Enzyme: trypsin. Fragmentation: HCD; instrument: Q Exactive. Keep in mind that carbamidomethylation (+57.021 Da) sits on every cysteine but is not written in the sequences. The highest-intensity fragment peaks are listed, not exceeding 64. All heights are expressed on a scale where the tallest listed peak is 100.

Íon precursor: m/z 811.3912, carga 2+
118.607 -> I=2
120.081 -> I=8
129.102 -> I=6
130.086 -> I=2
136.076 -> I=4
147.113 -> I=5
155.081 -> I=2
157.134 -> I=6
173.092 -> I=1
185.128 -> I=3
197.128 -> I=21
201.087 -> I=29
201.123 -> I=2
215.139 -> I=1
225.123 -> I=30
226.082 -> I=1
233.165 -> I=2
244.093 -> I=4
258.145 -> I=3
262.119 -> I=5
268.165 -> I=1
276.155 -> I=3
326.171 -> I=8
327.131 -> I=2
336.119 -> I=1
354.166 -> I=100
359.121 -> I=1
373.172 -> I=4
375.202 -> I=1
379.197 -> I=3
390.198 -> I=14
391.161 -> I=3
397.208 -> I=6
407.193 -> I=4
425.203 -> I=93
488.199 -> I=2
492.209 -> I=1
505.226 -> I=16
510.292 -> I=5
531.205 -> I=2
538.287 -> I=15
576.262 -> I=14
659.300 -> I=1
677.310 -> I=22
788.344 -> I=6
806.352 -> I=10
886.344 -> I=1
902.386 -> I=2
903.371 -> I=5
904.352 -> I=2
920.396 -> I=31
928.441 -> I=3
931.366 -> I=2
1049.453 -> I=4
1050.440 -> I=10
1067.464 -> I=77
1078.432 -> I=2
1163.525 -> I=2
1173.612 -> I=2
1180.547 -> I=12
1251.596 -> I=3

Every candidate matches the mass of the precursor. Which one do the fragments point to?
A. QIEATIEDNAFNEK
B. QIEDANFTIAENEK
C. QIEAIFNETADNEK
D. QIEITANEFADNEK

C, QIEAIFNETADNEK.

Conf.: 0.99
Ion assignments: 120.081 [F immonium] | 129.102 [y1-H2O] | 130.086 [y1-NH3] | 147.113 [y1] | 155.081 [int(TA-H2O)] | 157.134 [int(AI-CO)] | 173.092 [int(TA)] | 185.128 [int(AI)] | 201.087 [int(EA)] | 225.123 [b2-NH3] | 226.082 [int(NE-H2O)] | 244.093 [int(NE)] | 258.145 [y2-H2O] | 262.119 [int(FN)] | 276.155 [y2] | 354.166 [b3-NH3] | 359.121 [int(DNE)] | 373.172 [y3-NH3] | 375.202 [int(IFN)] | 390.198 [y3] | 391.161 [int(FNE)] | 425.203 [b4-NH3] | 488.199 [y4-NH3] | 492.209 [int(FNET)] | 505.226 [y4] | 538.287 [b5-NH3] | 576.262 [y5] | 659.300 [y6-H2O] | 677.310 [y6] | 788.344 [y7-H2O] | 806.352 [y7] | 902.386 [y8-H2O] | 903.371 [y8-NH3] | 920.396 [y8] | 928.441 [b8-NH3] | 1049.453 [y9-H2O] | 1050.440 [y9-NH3] | 1067.464 [y9] | 1163.525 [y10-NH3] | 1180.547 [y10] | 1251.596 [y11]